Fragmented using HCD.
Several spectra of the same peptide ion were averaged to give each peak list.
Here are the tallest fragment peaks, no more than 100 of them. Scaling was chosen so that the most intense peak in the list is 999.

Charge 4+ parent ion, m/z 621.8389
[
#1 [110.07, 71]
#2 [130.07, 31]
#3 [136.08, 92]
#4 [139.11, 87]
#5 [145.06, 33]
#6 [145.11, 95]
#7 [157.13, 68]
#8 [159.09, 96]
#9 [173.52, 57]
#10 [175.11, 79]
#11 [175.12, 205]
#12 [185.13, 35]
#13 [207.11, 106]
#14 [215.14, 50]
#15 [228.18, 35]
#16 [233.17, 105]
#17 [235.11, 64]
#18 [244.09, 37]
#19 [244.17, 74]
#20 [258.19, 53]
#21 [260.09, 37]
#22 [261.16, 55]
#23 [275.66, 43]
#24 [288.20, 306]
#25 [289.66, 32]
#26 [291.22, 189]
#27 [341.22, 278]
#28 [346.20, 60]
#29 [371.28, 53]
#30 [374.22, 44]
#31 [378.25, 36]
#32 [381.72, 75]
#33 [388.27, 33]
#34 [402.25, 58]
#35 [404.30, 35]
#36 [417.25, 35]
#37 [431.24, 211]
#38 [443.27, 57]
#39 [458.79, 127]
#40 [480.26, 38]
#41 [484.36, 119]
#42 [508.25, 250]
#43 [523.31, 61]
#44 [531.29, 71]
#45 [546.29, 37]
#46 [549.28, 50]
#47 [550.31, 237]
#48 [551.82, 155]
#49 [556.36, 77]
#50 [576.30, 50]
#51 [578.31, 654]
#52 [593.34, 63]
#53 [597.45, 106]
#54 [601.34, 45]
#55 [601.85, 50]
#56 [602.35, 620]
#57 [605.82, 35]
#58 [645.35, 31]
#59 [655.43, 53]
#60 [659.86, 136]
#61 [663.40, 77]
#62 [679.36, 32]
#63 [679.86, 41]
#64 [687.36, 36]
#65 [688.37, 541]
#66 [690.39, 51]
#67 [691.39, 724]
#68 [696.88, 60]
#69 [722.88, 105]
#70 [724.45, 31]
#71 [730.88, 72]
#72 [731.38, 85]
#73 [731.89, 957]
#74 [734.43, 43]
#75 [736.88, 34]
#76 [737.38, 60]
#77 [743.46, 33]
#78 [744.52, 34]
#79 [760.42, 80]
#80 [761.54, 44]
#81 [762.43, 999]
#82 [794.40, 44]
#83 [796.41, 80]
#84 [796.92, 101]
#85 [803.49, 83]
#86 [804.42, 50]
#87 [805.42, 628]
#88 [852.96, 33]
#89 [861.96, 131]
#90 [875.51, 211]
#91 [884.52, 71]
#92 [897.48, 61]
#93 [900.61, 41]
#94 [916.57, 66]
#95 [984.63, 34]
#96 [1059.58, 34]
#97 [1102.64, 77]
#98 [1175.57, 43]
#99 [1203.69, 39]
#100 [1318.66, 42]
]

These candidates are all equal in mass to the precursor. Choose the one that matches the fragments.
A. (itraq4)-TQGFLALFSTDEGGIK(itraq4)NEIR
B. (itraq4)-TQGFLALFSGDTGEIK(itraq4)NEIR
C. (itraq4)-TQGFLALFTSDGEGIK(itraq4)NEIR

(itraq4)-TQGFLALFSGDTGEIK(itraq4)NEIR, option B.

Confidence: very strong, 99%
Labelled peaks:
int. SG	145.06
tag ion	145.11
int. LA-CO	157.13
y1+	175.12
int. LA	185.13
int. FS-CO	207.11
int. FL-CO	233.17
int. FS	235.11
int. NE	244.09
int. SGD	260.09
int. FL	261.16
y2+	288.20
b2+	374.22
y5++	402.25
y3+	417.25
b3+	431.24
y6++	458.79
y7++	523.31
y4+	531.29
a4+	550.31
y8++	551.82
b4+	578.31
y9-H2O++	593.34
y9++	602.35
y10++	659.86
a5+	663.40
y11-H2O++	679.36
y11-NH3++	679.86
y11++	688.37
b5+	691.39
y12-H2O++	722.88
y12++	731.89
a6+	734.43
b6+	762.43
y13-H2O++	796.41
y13-H2O++ isotope	796.92
y5+	803.49
y13++	805.42
y14-H2O++	852.96
y14++	861.96
b7+	875.51
y15++	897.48
y6+	916.57
y8+	1102.64
y9+	1203.69